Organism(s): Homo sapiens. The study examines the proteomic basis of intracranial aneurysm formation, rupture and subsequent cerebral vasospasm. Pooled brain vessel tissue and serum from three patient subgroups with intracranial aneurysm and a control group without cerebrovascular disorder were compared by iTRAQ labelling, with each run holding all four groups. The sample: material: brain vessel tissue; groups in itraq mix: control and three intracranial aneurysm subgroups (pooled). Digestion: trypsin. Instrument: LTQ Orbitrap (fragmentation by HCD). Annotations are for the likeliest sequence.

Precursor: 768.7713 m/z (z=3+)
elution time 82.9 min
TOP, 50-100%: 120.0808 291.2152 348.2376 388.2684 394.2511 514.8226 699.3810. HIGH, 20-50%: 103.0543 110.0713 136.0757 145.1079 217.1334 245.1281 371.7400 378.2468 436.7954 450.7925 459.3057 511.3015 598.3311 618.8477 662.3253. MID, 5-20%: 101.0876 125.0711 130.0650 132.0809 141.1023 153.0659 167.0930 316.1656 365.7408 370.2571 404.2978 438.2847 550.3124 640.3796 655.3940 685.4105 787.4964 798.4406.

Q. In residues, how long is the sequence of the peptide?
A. It has 17 residues.

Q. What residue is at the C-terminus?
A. It is lysine (K).

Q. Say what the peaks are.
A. 120.0808 immonium F, 136.0757 immonium Y, 217.1334 PF-CO internal, 245.1281 PF internal, 291.2152 y1, 316.1656 PFA internal, 348.2376 y2, 365.7408 b4++, 394.2511 b5++, 450.7925 b6++, 511.3015 y3, 514.8226 b7++, 598.3311 y4, 699.3810 y5, 787.4964 b5

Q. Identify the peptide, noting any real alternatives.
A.
- (itraq4)-K(itraq4)ALEGLQYPFAVTSYGK(itraq4) [confident]

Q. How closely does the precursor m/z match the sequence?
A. The calculated m/z comes out at 768.7703, for an error of +1.3 ppm.

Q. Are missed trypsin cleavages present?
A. Count: 1. Location: after K1.

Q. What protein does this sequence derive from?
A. Nidogen-1 (NID1, P14543), residues 1145 to 1161.